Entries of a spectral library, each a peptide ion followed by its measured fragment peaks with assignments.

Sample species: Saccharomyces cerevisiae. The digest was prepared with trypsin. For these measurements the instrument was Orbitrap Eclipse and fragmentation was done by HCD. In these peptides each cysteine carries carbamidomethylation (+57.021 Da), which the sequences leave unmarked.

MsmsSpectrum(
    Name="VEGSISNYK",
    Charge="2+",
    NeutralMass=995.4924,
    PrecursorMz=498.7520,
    peaks=[(173.128,0.05),(181.060,0.07),(181.637,0.05),(183.112,0.05),(201.122,0.57,"a2"),(216.097,0.06),(217.098,0.04),(229.117,0.28,"b2"),(229.153,0.15),(265.118,0.05),(293.114,0.05),(310.176,0.08,"y2"),(407.190,0.04,"y3-NH3"),(421.171,0.04),(424.218,0.08,"y3"),(485.259,0.04),(489.750,0.04,"precursor-H2O++"),(511.250,0.22,"y4"),(517.759,0.05),(545.314,0.04),(558.294,0.04),(617.294,0.03),(624.331,0.09,"y5"),(639.824,0.12),(657.324,0.04),(674.356,0.11),(695.342,0.06),(711.370,0.09,"y6"),(712.364,0.05),(733.362,0.09),(745.392,0.17),(750.384,0.05),(768.387,1.00,"y7"),(778.393,0.03),(806.346,0.04),(834.411,0.03),(858.471,0.09),(879.420,0.10,"y8-H2O"),(897.430,0.33,"y8"),(986.533,0.05)]
)
Estimated confidence: 0.99

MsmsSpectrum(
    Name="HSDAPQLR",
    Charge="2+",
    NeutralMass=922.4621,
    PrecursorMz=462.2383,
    peaks=[(152.081,0.03),(158.092,0.02,"y1-NH3"),(175.118,0.12,"y1"),(179.092,0.03),(180.076,0.03),(197.103,0.07,"a2"),(221.103,0.10),(225.098,0.28,"b2"),(226.118,0.03,"int PQ"),(239.113,0.02),(249.098,0.20),(255.144,0.05),(260.196,0.04),(267.108,0.15),(272.171,0.28),(292.103,0.04),(320.135,0.07),(322.114,0.03,"b3-H2O"),(338.145,0.05),(340.125,0.07,"b3"),(391.171,0.05),(397.219,0.06),(411.161,0.07,"b4"),(444.226,0.03),(444.721,0.05),(452.734,0.04),(453.232,0.65,"precursor-H2O++"),(496.287,0.08,"y4-NH3"),(513.313,0.19,"y4"),(514.305,0.08),(567.326,0.03,"y5-NH3"),(584.350,0.76,"y5"),(585.345,0.33),(586.337,0.06),(636.272,0.03,"b6"),(656.371,0.38),(699.376,0.47,"y6"),(768.398,0.05,"y7-H2O"),(786.407,1.00,"y7"),(796.392,0.27)]
)
Estimated confidence: 0.99

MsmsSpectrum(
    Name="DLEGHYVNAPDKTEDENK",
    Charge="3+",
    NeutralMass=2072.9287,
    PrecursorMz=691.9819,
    peaks=[(181.624,0.18),(181.642,0.23),(201.122,0.67,"a2"),(226.117,0.13),(229.117,0.25,"b2"),(261.154,0.21,"y2"),(341.179,0.13,"int PDK"),(372.187,0.13,"y3-H2O"),(390.193,0.13,"y3"),(538.245,0.28,"y9++"),(572.932,0.16),(615.938,0.21,"y16+++"),(616.614,0.13),(628.334,1.00),(653.634,0.19,"y17+++"),(674.355,0.40),(675.341,0.87),(680.310,0.15,"y12++"),(686.303,0.32,"precursor-NH3+++"),(735.312,0.26,"y6"),(761.846,0.18,"y13++"),(814.361,0.18,"b7"),(815.344,0.15),(830.878,0.15),(843.380,0.17),(858.883,0.19,"y15++"),(859.393,0.24),(863.385,0.13,"y7"),(915.907,0.13),(923.406,0.15,"y16++"),(923.905,0.20,"y16++ isotope"),(924.430,0.13),(928.401,0.20,"b8"),(964.905,0.17),(978.439,0.16,"y8"),(999.446,0.45,"b9"),(1032.772,0.12),(1075.480,0.33,"y9"),(1191.224,0.14),(1232.690,0.15)]
)
Estimated confidence: 0.99

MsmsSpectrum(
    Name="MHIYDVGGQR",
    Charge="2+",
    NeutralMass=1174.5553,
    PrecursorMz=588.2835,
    peaks=[(166.061,0.07),(175.118,0.06,"y1"),(181.630,0.10),(183.149,0.07),(201.123,0.14),(223.154,0.10,"int HI-CO"),(227.066,0.09),(241.111,0.12,"a2"),(244.092,0.13),(248.160,0.08),(251.149,0.10,"int HI"),(252.079,0.20),(269.106,0.92,"b2"),(329.180,0.09),(361.244,0.06),(372.150,0.08),(382.189,0.39,"b3"),(444.278,0.06),(458.749,0.08),(516.288,0.27,"y5"),(522.764,0.37,"y9++"),(531.737,0.58),(578.824,0.16),(579.308,0.12),(631.316,0.13,"y6"),(675.400,0.20),(719.352,0.06),(745.371,0.22),(794.376,0.87,"y7"),(805.384,0.17),(806.432,0.26),(866.407,0.07),(907.459,1.00,"y8"),(917.469,0.12),(924.515,0.07),(934.497,0.18),(948.457,0.11),(965.415,0.22),(1037.592,0.06),(1062.460,0.06)]
)
Estimated confidence: 0.99